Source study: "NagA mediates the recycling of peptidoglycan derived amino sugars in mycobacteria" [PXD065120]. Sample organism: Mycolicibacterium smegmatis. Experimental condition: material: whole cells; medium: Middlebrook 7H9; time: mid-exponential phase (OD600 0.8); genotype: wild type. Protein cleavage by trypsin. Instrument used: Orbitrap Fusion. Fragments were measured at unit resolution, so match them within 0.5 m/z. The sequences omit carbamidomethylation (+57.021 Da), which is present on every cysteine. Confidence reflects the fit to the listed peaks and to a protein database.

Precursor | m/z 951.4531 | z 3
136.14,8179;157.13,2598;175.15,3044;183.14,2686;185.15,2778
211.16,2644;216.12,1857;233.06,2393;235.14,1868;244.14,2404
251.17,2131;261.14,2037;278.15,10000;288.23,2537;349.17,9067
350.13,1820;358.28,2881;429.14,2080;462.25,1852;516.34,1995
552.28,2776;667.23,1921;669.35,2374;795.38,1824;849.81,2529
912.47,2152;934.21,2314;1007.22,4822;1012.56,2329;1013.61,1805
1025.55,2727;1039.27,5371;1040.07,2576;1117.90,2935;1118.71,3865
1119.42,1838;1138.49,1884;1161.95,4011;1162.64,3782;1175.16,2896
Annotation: 175.15 [y(1)+ +R], 552.28 [y(4)+ +EFT], 667.23 [y(5)+ +D], 795.38 [y(6)+ +K], 1025.55 [y(8)+ +DD], 1138.49 [y(9)+ +I], 934.21 [y(15)++], 1039.27 [y(17)++ +PL], 278.15 [b(2)+ +YN], 349.17 [b(3)+ +A], 462.25 [b(4)+ +L], 157.13 [y(1)-H2O+], 261.14 [b(2)-NH3+], 136.14 [imm(Y)], 350.13 [b(3)+ M+1]
Potential peptides:
1. YNALVTNPLFASM[Oxidation]EFIDDKDEFTR [90%]
Modified residues: oxidation on M13
Molecular formula: C128H190N30O42S
Precursor error: +0.0 ppm
Explained intensity: 46%
Backbone bonds with an ion: 11 of 23
Protein's organism: Mycolicibacterium smegmatis
Measured neutral mass: 2851.337 Da
Order not shown by the fragments: Y1-N2, V5-N7, P8-L9, F10-F15, E21-T23